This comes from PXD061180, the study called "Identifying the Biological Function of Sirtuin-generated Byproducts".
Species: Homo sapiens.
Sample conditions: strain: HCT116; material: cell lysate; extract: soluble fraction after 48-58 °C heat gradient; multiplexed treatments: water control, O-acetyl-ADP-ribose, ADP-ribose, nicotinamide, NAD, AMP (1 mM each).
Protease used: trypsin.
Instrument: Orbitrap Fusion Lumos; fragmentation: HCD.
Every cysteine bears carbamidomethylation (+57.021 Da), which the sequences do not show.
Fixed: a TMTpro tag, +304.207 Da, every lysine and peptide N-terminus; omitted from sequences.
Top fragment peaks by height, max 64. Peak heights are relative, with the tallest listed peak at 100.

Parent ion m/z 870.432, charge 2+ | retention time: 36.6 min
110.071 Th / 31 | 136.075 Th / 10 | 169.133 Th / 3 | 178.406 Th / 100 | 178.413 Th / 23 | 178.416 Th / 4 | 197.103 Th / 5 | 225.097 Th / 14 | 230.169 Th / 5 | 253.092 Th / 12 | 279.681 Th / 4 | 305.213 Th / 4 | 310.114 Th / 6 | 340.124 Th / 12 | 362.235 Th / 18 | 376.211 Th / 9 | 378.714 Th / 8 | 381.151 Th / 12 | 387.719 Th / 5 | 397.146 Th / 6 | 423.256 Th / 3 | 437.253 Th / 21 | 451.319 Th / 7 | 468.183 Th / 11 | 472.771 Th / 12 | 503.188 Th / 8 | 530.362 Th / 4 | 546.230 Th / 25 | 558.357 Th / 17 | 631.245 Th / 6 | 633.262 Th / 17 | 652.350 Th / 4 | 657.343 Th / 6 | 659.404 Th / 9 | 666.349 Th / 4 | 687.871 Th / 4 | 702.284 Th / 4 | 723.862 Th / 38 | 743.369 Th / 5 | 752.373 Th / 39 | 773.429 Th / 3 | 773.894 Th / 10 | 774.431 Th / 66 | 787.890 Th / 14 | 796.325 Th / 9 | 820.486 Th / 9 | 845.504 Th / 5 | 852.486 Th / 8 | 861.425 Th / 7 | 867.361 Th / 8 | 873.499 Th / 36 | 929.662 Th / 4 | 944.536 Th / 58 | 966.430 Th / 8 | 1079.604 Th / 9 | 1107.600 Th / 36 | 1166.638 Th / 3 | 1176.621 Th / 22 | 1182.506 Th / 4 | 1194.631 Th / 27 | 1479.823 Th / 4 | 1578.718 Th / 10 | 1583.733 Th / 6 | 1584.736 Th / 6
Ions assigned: [(110.07, "imm H"), (136.08, "imm Y"), (197.10, "internal SH-CO"), (225.10, "internal SH"), (253.09, "internal HD"), (305.21, "intact tag"), (310.11, "internal HDG"), (340.12, "internal SHD"), (362.24, "b(1)+"), (381.15, "internal HDGA"), (397.15, "internal SHDG"), (503.19, "internal YSHD"), (530.36, "a(3)+"), (546.23, "y(5)+"), (558.36, "b(3)+"), (633.26, "y(6)+"), (657.34, "b(10)-H2O++"), (659.40, "b(4)+"), (666.35, "b(10)++"), (723.86, "b(11)++"), (743.37, "b(12)-H2O++"), (752.37, "b(12)++"), (774.43, "b(5)+"), (787.89, "b(13)++"), (796.33, "y(7)+"), (845.50, "a(6)+"), (861.43, "precursor-H2O++"), (867.36, "y(8)+"), (873.50, "b(6)+"), (944.54, "b(7)+"), (966.43, "y(9)+"), (1079.60, "a(8)+"), (1107.60, "b(8)+"), (1166.64, "a(9)+"), (1176.62, "b(9)-H2O+"), (1182.51, "y(11)+"), (1194.63, "b(9)+")]
Suggested sequence: GPVTDVAYSHDGAF
Certainty: very strong
Mods: only the fixed ones
Chemical formula: C72[13C]7H115N17[15N]2O25
Matched intensity: 68%
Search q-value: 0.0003
Protein match: WD repeat-containing protein 1 (WDR1, O75083)
Precursor neutral mass: 1738.849 Da